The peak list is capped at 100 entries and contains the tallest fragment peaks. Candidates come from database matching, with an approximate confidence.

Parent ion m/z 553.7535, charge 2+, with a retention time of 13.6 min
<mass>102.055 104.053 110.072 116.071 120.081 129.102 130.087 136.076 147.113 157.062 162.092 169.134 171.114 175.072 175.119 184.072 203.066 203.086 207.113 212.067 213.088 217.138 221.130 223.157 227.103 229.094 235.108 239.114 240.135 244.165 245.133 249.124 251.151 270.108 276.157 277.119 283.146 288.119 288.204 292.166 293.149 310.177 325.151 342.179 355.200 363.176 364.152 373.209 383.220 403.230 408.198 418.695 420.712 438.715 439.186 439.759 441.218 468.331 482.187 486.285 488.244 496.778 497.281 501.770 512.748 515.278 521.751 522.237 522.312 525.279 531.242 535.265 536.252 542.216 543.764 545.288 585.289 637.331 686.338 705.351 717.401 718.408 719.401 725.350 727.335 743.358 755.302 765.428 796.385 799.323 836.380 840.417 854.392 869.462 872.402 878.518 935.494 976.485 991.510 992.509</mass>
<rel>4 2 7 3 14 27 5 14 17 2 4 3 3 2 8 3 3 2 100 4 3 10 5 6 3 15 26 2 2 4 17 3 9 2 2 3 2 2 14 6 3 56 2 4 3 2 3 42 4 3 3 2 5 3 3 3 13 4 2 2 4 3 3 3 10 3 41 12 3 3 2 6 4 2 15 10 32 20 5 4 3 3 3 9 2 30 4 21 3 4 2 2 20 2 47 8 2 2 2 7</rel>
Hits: {"SFEGTPDPEK": "99%"}
Modifications: none
Molecular formula: C48H71N11O19
Monoisotopic mass: 1105.4928 Da
Precursor mass error: -0.3 ppm
Backbone bonds with an ion: 7 of 9
From protein: F420-non-reducing hydrogenase subunit (vhuG, Q6LWL4)
Organism: Methanococcus maripaludis
Neutral mass: 1105.492 Da
Residues whose order the peaks leave open: S1-F2, P6-D7
Annotated peaks: imm. E (102.06), imm. F (120.08), y1-H2O (129.10), y1-NH3 (130.09), y1 (147.11), a2 (207.11), int(PD) (213.09), int(PE) (227.10), b2 (235.11), int(FE-CO) (249.12), int(EGT-H2O) (270.11), y2 (276.16), int(FE) (277.12), int(EGT) (288.12), y5(2+) (293.15), y3-H2O (355.20), y7-H2O(2+) (363.18), b3 (364.15), y3 (373.21), int(PDPE) (439.19), y5 (585.29), y6 (686.34), y7-H2O (725.35), y7 (743.36), y8-H2O (854.39), y8 (872.40)

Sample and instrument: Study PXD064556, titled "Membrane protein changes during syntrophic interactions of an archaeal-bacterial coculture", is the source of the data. Species in the dataset: Nitratidesulfovibrio vulgaris str. Hildenborough and Methanococcus maripaludis S2. The sample: treatment: monoculture; material: whole cells; medium: CCMA medium, anaerobic, 37 °C; time: stationary phase. The digesting enzyme was trypsin. Acquisition: HCD on Orbitrap Exploris 480.